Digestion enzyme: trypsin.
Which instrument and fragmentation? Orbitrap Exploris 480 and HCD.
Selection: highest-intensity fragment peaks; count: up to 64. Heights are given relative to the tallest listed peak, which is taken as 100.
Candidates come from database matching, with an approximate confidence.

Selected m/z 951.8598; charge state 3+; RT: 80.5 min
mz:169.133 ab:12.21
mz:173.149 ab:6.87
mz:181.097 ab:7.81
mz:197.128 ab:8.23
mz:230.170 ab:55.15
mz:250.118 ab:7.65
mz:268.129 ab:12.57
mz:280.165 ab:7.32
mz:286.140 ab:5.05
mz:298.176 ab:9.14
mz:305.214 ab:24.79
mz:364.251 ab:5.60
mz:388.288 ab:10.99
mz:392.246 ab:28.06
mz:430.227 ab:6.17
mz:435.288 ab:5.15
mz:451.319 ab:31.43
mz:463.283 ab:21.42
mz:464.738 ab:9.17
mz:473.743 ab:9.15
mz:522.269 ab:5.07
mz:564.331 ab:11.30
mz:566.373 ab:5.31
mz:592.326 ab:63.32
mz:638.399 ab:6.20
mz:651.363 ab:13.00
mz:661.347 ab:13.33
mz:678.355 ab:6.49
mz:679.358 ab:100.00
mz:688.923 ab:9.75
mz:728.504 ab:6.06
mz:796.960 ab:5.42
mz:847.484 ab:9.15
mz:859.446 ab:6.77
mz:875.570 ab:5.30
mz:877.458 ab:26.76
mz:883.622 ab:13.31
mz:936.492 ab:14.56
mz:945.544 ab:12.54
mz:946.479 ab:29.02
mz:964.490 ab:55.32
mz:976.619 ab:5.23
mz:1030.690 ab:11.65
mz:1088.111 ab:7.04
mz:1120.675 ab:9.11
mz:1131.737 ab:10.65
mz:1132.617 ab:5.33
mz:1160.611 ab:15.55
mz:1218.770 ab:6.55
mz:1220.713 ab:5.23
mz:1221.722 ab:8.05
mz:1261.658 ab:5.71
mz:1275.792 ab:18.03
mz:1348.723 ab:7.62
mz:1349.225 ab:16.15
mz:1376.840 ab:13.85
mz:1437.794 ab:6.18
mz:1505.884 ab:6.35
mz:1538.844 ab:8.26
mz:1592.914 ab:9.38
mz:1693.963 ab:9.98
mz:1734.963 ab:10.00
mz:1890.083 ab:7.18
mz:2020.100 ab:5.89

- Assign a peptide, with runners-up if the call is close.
  - [TMTpro]-SAESPTSPVTSETGSTFK[TMTpro]K[TMTpro], 99%

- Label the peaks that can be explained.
  b4 679.358
b3 592.326
b7 964.490
y1 451.319
b7-H2O 946.479
b1 392.246
b6 877.458
intact tag 305.214
b2 463.283
y6 1275.792
b9 1160.611
a7 936.492
y7 1376.840
b4-H2O 661.347
y2 883.622
a4 651.363
internal SPT-H2O 268.129
y12^2+ 945.544
internal PV-CO 169.133
y3 1030.690
a3 564.331
y4 1131.737
y10 1693.963
y7^2+ 688.923
y9 1592.914
y10^2+ 847.484
internal PVT 298.176
internal PV 197.128
internal PVT-H2O 280.165
y12 1890.083
y15^2+ 1088.111
b6-H2O 859.446
y5 1218.770
y8 1505.884
y6^2+ 638.399
b10 1261.658
a1 364.251
y9^2+ 796.960
a9 1132.617
y4^2+ 566.373
a2 435.288
internal SPT 286.140

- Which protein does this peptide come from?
  A-kinase anchor protein 12 (AKAP12, Q02952), residues 280 to 298.

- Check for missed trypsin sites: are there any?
  1 missed, following K18.